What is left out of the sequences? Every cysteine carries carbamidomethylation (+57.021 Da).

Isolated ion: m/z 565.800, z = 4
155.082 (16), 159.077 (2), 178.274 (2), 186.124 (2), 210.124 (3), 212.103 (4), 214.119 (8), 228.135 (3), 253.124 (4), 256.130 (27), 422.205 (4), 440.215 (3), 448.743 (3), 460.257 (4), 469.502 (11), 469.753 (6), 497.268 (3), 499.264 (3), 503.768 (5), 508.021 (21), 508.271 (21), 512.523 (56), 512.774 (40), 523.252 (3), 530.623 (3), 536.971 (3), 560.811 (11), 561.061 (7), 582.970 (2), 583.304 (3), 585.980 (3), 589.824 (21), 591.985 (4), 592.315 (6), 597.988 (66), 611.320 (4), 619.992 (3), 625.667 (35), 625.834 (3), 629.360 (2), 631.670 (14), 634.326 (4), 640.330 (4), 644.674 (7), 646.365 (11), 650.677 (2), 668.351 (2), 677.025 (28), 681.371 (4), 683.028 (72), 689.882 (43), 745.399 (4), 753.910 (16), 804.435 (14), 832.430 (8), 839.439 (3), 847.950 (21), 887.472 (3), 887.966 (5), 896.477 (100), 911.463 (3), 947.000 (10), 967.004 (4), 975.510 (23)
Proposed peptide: GGVPGTPSTQSLGSRNFIRNSK
Reliability: fairly confident, 90%
PTMs: none | Share of listed intensity explained: 71% | Cleavages seen: 10 of 21 | Protein match: Protein Aster-A (GRAMD1A, Q96CP6) | Taxon: Homo sapiens | Neutral mass: 2259.171 Da | Stretches of unproven order: G1-V3, G13-K22
Peak assignments:
155.082 16 internal PG
159.077 2 internal GT
178.274 2 none
186.124 2 a3
210.124 3 none
212.103 4 none
214.119 8 b3
228.135 3 none
253.124 4 none
256.130 27 internal PGT
422.205 4 none
440.215 3 internal PGTPS
448.743 3 none
460.257 4 y12^3+
469.502 11 none
469.753 6 none
497.268 3 none
499.264 3 none
503.768 5 none
508.021 21 none
508.271 21 none
512.523 56 y19^4+
512.774 40 y19^4+ M+1
523.252 3 none
530.623 3 none
536.971 3 none
560.811 11 none
561.061 7 none
582.970 2 none
583.304 3 none
585.980 3 none
589.824 21 y10^2+
591.985 4 none
592.315 6 none
597.988 66 y16^3+
611.320 4 none
619.992 3 none
625.667 35 none
625.834 3 none
629.360 2 none
631.670 14 y17^3+
634.326 4 none
640.330 4 none
644.674 7 none
646.365 11 y11^2+
650.677 2 y18^3+
668.351 2 none
677.025 28 none
681.371 4 y12-NH3^2+
683.028 72 y19^3+
689.882 43 y12^2+
745.399 4 y13-NH3^2+
753.910 16 y13^2+
804.435 14 y14^2+
832.430 8 none
839.439 3 y15-NH3^2+
847.950 21 y15^2+
887.472 3 y16-H2O^2+
887.966 5 y16-NH3^2+
896.477 100 y16^2+
911.463 3 none
947.000 10 y17^2+
967.004 4 y18-NH3^2+
975.510 23 y18^2+

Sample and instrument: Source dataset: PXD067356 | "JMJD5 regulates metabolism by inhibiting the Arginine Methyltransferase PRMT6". Organisms in this study: Homo sapiens and Mus musculus. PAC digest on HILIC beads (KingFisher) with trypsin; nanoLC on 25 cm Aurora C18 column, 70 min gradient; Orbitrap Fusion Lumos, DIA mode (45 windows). Experimental condition: genotype: JMJD5 wild type. Proteolysis: trypsin. MS instrument: Orbitrap Fusion Lumos | fragmentation: HCD.